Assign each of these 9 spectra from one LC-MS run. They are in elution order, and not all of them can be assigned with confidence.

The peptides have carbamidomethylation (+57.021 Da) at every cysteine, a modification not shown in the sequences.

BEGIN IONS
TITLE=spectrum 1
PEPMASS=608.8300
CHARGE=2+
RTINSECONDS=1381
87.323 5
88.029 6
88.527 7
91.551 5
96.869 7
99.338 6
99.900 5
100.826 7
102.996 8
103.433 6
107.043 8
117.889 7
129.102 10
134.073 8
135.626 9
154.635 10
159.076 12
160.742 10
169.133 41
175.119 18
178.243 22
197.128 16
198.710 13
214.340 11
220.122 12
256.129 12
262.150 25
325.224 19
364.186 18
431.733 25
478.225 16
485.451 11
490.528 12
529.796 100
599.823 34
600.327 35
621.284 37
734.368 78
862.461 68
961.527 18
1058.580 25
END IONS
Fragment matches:
y(1) +R: 175.119
y(2) +S: 262.150
y(4) +SE: 478.225
y(5) +E(me): 621.284
y(6) +I: 734.368
y(7) +K: 862.461
y(7)^2: 431.733
y(8) +V: 961.527
y(9) +P: 1058.580
y(9)^2: 529.796
b(2) +GT: 159.076
b(3) +P: 256.129
p-H2O^2: 599.823
int PV-CO: 169.133
int PV: 197.128
int PVK: 325.224
p-H2O^2 iso1: 600.327
Top candidate: GTPVKIE(me)SESR
Certainty: highly likely, 90%
Precursor neutral mass: 1215.645 Da; Residues whose order the peaks leave open: G1-T2, S8-E9

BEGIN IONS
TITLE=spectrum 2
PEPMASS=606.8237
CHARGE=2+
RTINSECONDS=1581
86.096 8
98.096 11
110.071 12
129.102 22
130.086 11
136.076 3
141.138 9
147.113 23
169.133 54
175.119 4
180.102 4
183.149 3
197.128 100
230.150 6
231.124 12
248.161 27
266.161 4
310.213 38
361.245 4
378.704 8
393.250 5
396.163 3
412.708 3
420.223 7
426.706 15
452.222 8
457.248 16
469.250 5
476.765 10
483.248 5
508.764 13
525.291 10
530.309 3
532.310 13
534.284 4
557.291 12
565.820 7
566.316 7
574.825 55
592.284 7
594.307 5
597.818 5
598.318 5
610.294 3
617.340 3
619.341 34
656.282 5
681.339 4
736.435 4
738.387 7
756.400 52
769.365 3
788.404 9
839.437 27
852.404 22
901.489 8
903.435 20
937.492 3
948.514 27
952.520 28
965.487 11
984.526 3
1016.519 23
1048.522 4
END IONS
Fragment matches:
y(1) +K: 147.113
y(2) +T: 248.161
y(3) +L: 361.245
y(5) +GN: 532.310
y(6) +S: 619.341
y(7) +H: 756.400
y(7)^2: 378.704
y(8) +M(ox): 903.435
y(8)^2: 452.222
y(9) +L: 1016.519
y(9)^2: 508.764
b(2) +(+26)-VA: 197.128
b(3) +L: 310.213
b(4) +M(ox): 457.248
b(5) +H: 594.307
b(6) +S: 681.339
b(8) +GN: 852.404
b(8)^2: 426.706
b(9) +L: 965.487
b(9)^2: 483.248
y(1)-H2O: 129.102
y(1)-NH3: 130.086
y(2)-H2O: 230.150
y(7)-H2O: 738.387
y(8)-CH4SO: 839.437
y(8)-CH4SO^2: 420.223
y(9)-CH4SO: 952.520
y(9)-CH4SO^2: 476.765
b(4)-CH4SO: 393.250
b(5)-CH4SO: 530.309
b(6)-CH4SO: 617.340
b(8)-CH4SO: 788.404
b(9)-CH4SO: 901.489
b(10)-H2O: 1048.522
a(1): 98.096
a(2): 169.133
a(5): 566.316
a(9): 937.492
p-CH4SO^2: 574.825
p-H2O^2: 597.818
int HSGN: 396.163
L/I immonium: 86.096
H immonium: 110.071
p-H2O^2 iso1: 598.318
Top candidate: (+26)-VALM(ox)HSGNLTK
Certainty: more likely than not, 80%
Runners-up: anything else - less likely, 20%
Precursor neutral mass: 1211.633 Da

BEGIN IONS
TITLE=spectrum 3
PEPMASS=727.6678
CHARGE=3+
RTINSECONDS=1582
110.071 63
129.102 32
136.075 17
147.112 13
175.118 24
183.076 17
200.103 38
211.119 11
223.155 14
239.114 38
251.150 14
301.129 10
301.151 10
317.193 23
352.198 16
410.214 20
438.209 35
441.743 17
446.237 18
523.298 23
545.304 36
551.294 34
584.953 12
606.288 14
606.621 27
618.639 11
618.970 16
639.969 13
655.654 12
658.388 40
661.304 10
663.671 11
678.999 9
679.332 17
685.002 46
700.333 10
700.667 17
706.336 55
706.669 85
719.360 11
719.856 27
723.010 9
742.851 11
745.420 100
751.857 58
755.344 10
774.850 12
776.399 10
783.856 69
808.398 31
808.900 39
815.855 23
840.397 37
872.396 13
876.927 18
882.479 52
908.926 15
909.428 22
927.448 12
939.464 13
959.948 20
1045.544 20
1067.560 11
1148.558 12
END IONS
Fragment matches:
y(1) +R: 175.118
y(3) +AA: 317.193
y(4) +E: 446.237
y(5) +V: 545.304
y(6) +I: 658.388
y(7) +S: 745.420
y(8) +H: 882.479
y(8)^2: 441.743
y(9) +Y: 1045.544
y(14)^2: 815.855
y(15)^2 +L: 872.396
b(2) +AQ: 200.103
b(3) +T: 301.151
b(4) +H: 438.209
b(5) +L: 551.294
y(11)-H2O^2: 661.304
y(14)-CH4SO^2: 783.856
y(15)-CH4SO^2: 840.397
b(2)-NH3: 183.076
a(4): 410.214
a(5): 523.298
p-CH4SO^3: 706.336
int THL: 352.198
H immonium: 110.071
Y immonium: 136.075
p-CH4SO^3 iso1: 706.669
Top candidate: AQTHLGSM(ox)M(diox)MYHSIVEAAR
Certainty: less likely, 30%
Runners-up: AQTHLGSMM(diox)M(ox)YHSIVEAAR - less likely, 30%; AQTHLGSM(ox)MM(diox)YHSIVEAAR - less likely, 30%
These differ only in where the modification sits.
Protein match: Uncharacterized protein (CUB97_09345, A0A2M8MB78); Taxon: Prevotella intermedia; Precursor neutral mass: 2179.982 Da

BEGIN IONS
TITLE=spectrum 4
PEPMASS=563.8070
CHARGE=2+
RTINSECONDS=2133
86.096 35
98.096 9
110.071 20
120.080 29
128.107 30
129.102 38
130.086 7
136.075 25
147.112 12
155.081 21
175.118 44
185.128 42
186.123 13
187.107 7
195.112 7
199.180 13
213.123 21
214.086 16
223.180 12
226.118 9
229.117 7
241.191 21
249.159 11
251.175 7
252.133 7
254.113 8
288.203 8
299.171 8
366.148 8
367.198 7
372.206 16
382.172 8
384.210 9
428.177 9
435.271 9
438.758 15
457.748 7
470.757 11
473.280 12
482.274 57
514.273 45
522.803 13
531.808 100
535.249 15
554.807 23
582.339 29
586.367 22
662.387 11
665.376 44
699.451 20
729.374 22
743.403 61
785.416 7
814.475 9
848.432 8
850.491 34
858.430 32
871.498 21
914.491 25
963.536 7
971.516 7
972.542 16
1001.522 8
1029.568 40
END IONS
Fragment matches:
y(1) +R: 175.118
y(2) +L: 288.203
y(3) +F: 435.271
y(4) +F: 582.339
y(5) +M(ox): 729.374
y(7) +GK: 914.491
y(7)^2: 457.748
y(8) +S: 1001.522
b(2) +(+26)-VS: 213.123
y(5)-CH4SO: 665.376
y(7)-CH4SO: 850.491
b(2)-H2O: 195.112
b(3)-H2O: 252.133
a(1): 98.096
a(2): 185.128
p-CH4SO^2: 531.808
p-H2O^2: 554.807
L/I immonium: 86.096
F immonium: 120.080
Top candidate: (+26)-VSGKM(ox)FFLR
Certainty: more likely than not, 70%
Runners-up: anything else - less likely, 30%
Precursor neutral mass: 1125.599 Da

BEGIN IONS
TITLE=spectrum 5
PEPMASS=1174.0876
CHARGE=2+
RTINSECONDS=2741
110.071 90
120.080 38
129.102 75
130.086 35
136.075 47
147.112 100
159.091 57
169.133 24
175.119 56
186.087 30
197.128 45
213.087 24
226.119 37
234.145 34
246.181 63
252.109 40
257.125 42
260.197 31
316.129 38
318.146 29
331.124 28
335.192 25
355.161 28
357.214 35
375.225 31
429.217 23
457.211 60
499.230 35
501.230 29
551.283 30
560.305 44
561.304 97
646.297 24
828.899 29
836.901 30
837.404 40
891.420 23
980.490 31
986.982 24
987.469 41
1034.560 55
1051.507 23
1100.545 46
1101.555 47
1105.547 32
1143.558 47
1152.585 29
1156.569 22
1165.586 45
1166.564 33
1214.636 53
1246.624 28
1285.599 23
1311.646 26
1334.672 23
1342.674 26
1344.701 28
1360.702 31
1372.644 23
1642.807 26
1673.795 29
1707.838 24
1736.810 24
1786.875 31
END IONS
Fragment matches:
y(1) +K: 147.112
y(2) +V: 246.181
y(3) +E: 375.225
y(4) +W: 561.304
y(11): 1360.702
y(14) +FAE: 1707.838
b(8): 987.469
b(9) +L: 1100.545
b(11) +LE: 1342.674
b(14) +TN(deam)D: 1673.795
b(14)^2: 837.404
b(15) +I: 1786.875
b(16)^2 +W: 986.982
b(17)^2 +E: 1051.507
y(1)-H2O: 129.102
y(1)-NH3: 130.086
y(3)-H2O: 357.214
p-NH3^2: 1165.586
int IWE: 429.217
H immonium: 110.071
F immonium: 120.080
Y immonium: 136.075
W immonium: 159.091
b(9) iso1: 1101.555
Top candidate: KPYHNFAELLETN(deam)DIWEVK
Certainty: more likely than not, 70%
Runners-up: anything else - less likely, 30%
Precursor neutral mass: 2346.161 Da

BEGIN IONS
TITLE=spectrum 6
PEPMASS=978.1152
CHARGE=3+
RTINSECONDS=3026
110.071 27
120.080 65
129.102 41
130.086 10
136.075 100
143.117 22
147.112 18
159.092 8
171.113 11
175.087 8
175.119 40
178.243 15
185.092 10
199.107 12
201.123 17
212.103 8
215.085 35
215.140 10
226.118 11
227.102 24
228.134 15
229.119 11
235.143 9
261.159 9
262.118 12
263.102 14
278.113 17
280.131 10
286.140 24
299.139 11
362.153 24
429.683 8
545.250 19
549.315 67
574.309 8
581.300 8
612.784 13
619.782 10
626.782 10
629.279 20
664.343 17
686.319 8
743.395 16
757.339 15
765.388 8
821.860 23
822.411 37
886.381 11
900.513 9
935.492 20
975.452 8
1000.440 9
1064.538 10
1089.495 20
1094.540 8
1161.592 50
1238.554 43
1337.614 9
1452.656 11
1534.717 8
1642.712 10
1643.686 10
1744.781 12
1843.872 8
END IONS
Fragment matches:
y(1) +R: 175.119
y(5): 549.315
y(6) +N(deam): 664.343
y(7) +T: 765.388
y(8) +G: 822.411
y(9) +I: 935.492
y(10) +E: 1064.538
y(11) +P: 1161.592
y(11)^2: 581.300
y(17): 1843.872
b(9): 1089.495
b(9)^2: 545.250
b(10)^2 +Y: 626.782
b(13)^2 +FGG: 757.339
b(14) +E: 1642.712
b(14)^2: 821.860
b(15)^2 +E: 886.381
int IG-CO: 143.117
int IG: 171.113
int EP-CO: 199.107
int EP: 227.102
int FGG: 262.118
F immonium: 120.080
Y immonium: 136.075
Top candidate: MGFVGYRYDYFGGEEPEIGTN(deam)GFGLR
Certainty: highly likely, 90%
Protein match: Uncharacterized protein (CTM46_05540, A0A2D3LK63); Taxon: Prevotella intermedia; Precursor neutral mass: 2931.324 Da; Residues whose order the peaks leave open: M1-D9, F11-G13, G22-L25

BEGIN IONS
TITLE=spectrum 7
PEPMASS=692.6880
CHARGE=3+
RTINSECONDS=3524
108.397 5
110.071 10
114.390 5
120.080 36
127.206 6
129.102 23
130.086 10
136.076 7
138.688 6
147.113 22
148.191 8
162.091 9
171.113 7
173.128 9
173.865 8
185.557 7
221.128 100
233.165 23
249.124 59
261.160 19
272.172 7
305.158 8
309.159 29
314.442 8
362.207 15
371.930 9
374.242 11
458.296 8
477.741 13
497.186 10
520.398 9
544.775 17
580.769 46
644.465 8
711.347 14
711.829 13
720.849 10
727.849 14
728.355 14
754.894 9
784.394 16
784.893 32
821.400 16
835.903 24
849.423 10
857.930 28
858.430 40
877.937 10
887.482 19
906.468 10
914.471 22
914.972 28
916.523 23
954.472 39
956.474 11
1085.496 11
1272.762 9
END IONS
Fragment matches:
y(1) +K: 147.113
y(8): 916.523
y(14)^2: 727.849
y(15)^2 +I: 784.394
y(16)^2 +F: 857.930
y(17)^2 +L: 914.471
b(2) +TF: 249.124
b(3) +L: 362.207
y(1)-H2O: 129.102
y(1)-NH3: 130.086
a(2): 221.128
int LFI: 374.242
F immonium: 120.080
y(14)^2 iso1: 728.355
y(16)^2 iso1: 858.430
y(17)^2 iso1: 914.972
Top candidate: TFLFIGTGLGDPQINGIFK + a calcium ion in place of two protons (+37.947 Da) (site open)
Certainty: about even, 40%
Runners-up: anything else - about even, 60%
Precursor neutral mass: 2075.042 Da

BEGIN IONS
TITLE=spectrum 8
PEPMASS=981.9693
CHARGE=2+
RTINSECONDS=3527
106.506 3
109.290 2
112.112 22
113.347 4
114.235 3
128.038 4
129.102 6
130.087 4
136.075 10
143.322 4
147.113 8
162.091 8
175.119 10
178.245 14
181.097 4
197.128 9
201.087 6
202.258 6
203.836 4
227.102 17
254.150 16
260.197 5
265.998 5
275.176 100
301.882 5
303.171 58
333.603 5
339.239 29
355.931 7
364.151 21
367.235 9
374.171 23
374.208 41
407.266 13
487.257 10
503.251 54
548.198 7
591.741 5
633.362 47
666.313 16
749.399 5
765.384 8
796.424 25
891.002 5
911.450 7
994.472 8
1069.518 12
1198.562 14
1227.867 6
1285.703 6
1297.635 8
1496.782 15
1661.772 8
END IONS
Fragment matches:
y(1) +K: 147.113
y(2) +I: 260.197
y(3) +F: 407.266
y(5) +PE: 633.362
y(6) +Y: 796.424
y(7) +D: 911.450
y(9) +SA: 1069.518
y(10) +E: 1198.562
y(11) +V: 1297.635
b(2) +(+26)-YL: 303.171
b(3) +A: 374.208
b(4) +E: 503.251
b(5) +Y: 666.313
b(6) +V: 765.384
y(1)-H2O: 129.102
y(1)-NH3: 130.087
a(1): 162.091
a(2): 275.176
int AE: 201.087
int PE: 227.102
int AEY: 364.151
int PEF: 374.171
int PEFI: 487.257
Y immonium: 136.075
Top candidate: (+26)-YLAEYVESADYPEFIK
Certainty: highly likely, 90%
Precursor neutral mass: 1961.924 Da; Residues whose order the peaks leave open: Y1-L2, S8-A9, P12-E13

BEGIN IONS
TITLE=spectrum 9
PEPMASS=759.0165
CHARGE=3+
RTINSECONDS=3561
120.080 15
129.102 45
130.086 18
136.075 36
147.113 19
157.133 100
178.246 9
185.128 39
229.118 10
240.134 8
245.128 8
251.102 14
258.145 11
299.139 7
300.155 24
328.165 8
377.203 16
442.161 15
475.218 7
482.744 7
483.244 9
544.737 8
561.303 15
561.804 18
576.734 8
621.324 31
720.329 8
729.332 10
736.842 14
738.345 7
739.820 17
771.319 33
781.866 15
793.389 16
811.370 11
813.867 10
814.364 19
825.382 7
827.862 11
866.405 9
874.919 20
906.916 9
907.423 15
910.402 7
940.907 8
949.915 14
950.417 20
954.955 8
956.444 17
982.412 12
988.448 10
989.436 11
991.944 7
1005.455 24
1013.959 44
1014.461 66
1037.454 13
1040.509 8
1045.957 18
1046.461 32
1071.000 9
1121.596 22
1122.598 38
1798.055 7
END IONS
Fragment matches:
y(1) +K: 147.113
y(3) +TE: 377.203
y(5) +PF: 621.324
y(14)^2: 825.382
y(15)^2 +Y: 906.916
y(16)^2 +Y: 988.448
y(17)^2 +D: 1045.957
b(2) +AL: 185.128
b(3) +D: 300.155
y(1)-H2O: 129.102
y(1)-NH3: 130.086
y(2)-H2O: 258.145
y(14)-CH4SO^2: 793.389
y(15)-CH4SO^2: 874.919
y(16)-CH4SO^2: 956.444
y(17)-CH4SO^2: 1013.959
y(17)-NH3^2: 1037.454
a(2): 157.133
int DYY: 442.161
int PFTE: 475.218
F immonium: 120.080
Y immonium: 136.075
y(15)^2 iso1: 907.423
y(17)-CH4SO^2 iso1: 1014.461
y(17)^2 iso1: 1046.461
Top candidate: ALDYYLLM(ox)DAFGNIPFTEK plus a potassium ion in place of a proton (+37.956 Da), site not determined
Certainty: about even, 40%
Runners-up: anything else - about even, 60%
Precursor neutral mass: 2274.028 Da

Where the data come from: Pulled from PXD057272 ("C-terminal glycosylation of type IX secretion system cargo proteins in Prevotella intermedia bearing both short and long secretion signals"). Species: Prevotella intermedia ATCC 25611 = DSM 20706. Sample details: strain: ATCC 25611; medium: brain-heart infusion and tryptic soy broth with hemin, vitamin K and cysteine; time: 24 h growth. The protein sample was treated with trypsin for digestion. Measured on Orbitrap Fusion Lumos.